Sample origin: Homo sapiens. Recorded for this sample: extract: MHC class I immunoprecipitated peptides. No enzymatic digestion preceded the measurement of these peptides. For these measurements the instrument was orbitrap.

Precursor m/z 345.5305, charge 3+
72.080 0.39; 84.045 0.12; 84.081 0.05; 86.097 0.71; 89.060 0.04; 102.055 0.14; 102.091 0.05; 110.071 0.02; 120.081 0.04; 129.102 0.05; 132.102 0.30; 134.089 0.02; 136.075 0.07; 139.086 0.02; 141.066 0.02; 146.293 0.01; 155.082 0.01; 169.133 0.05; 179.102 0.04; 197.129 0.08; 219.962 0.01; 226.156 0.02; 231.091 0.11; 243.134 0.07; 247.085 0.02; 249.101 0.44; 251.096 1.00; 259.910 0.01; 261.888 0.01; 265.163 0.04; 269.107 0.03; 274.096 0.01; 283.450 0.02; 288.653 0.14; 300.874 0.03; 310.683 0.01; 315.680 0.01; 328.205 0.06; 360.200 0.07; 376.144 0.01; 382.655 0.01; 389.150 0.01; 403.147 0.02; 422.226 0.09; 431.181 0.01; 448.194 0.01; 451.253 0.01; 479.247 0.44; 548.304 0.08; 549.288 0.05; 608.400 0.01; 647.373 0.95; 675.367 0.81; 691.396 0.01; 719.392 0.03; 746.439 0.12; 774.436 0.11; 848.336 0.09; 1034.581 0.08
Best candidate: RQHGPVVEL (confident, 99%)
Modifications: none
Molecular formula: C45H75N15O13
Mass error: +2.7 ppm
Matched intensity: 62%
Protein: E3 ubiquitin-protein ligase HERC2 (HERC2, O95714)
Position in protein: 4412-4420
Residues the ladder does not order: R1-H3
Interpreted peaks: 132.102: y1; 422.226: b3; 479.247: b4; 288.653: b5++; 675.367: b6; 774.436: b7; 243.134: y2-H2O; 451.253: a4; 647.373: a6; 746.439: a7; 155.082: internal GP; 169.133: internal PV-CO; 197.129: internal PV; 72.080: imm V; 84.045: imm E-H2O; 86.097: imm L/I; 102.055: imm E; 110.071: imm H